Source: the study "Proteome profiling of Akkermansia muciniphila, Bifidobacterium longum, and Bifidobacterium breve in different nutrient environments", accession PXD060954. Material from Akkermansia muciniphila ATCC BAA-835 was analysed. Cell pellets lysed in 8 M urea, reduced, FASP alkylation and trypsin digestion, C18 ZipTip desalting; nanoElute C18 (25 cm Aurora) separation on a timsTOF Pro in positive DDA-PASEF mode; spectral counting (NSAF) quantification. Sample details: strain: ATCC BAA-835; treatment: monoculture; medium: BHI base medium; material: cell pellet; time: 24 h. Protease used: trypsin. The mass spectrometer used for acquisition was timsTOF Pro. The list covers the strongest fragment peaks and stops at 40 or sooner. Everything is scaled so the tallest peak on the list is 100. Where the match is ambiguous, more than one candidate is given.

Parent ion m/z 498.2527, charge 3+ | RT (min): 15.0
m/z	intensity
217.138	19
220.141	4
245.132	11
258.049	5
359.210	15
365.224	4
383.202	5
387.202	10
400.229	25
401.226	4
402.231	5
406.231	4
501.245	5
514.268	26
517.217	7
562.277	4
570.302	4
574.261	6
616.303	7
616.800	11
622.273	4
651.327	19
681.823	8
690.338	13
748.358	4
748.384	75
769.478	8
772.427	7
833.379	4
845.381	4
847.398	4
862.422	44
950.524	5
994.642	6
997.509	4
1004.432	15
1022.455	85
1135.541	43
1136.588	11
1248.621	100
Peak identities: 400.229 = y4, 514.268 = y5 +N, 651.327 = y6 +H, 748.384 = y7 +P, 862.422 = y8 +N, 1022.455 = y9 +C[Carbamidomethyl], 1135.541 = y10 +L, 1248.621 = y11 +L, 690.338 = y12^2 +M, 245.132 = b2 +LM, 383.202 = y4-NH3, 616.303 = y11-NH3^2, 681.823 = y12-NH3^2, 217.138 = a2, 387.202 = int LLC[Carbamidomethyl], 501.245 = int LLC[Carbamidomethyl]N
Sequence: LMLLC[Carbamidomethyl]NPHNPAGR (0.99)
Mods: carbamidomethylation on C5
Precursor error: -5.1 ppm
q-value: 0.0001
Protein match: cysteine-S-conjugate beta-lyase (Amuc_1798, B2UN05)
Species: Akkermansia muciniphila
Neutral mass: 1491.736 Da